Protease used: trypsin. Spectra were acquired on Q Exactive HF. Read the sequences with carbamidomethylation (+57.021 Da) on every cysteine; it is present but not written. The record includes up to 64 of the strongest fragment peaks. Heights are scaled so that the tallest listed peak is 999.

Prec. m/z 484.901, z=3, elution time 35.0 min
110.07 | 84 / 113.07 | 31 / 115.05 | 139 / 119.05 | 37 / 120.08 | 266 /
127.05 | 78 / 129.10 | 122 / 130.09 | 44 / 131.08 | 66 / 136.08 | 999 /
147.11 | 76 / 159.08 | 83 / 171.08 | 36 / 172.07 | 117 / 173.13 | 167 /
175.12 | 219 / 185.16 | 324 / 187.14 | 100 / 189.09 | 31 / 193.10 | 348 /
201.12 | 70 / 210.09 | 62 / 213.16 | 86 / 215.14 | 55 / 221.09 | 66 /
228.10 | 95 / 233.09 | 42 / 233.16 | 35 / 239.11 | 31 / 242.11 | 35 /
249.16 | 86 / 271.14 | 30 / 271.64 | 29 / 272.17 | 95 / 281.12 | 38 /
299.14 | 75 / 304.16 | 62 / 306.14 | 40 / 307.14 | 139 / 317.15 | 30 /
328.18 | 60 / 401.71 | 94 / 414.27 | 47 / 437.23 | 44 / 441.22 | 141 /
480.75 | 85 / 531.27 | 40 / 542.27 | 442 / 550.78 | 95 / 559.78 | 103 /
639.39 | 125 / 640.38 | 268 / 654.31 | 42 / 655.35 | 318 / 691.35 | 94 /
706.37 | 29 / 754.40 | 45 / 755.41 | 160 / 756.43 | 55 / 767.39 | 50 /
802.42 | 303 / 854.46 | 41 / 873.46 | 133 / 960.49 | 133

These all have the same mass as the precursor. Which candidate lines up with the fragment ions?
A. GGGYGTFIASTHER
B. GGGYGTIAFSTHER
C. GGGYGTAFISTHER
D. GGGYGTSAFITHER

Answer: D (GGGYGTSAFITHER).

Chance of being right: 99%
Fragment matches: immonium Y (136.08), y4 (542.27), internal GY-CO (193.10), y5 (655.35), y6 (802.42), immonium F (120.08), y1 (175.12), y3 (441.22), b2 (115.05), y7 (873.46), y8 (960.49), b3 (172.07), y10++ (559.78), internal IT-CO (187.14), y10-H2O++ (550.78), y6++ (401.71), y8++ (480.75), immonium H (110.07), internal GT (159.08), internal GY (221.09), internal GT-CO (131.08), y2 (304.16), y5++ (328.18), internal IT (215.14), y7++ (437.23), internal SAF (306.14), y9++ (531.27), internal TS-H2O (171.08), internal TH (239.11), internal TS (189.09), internal GTSA (317.15), y4++ (271.64)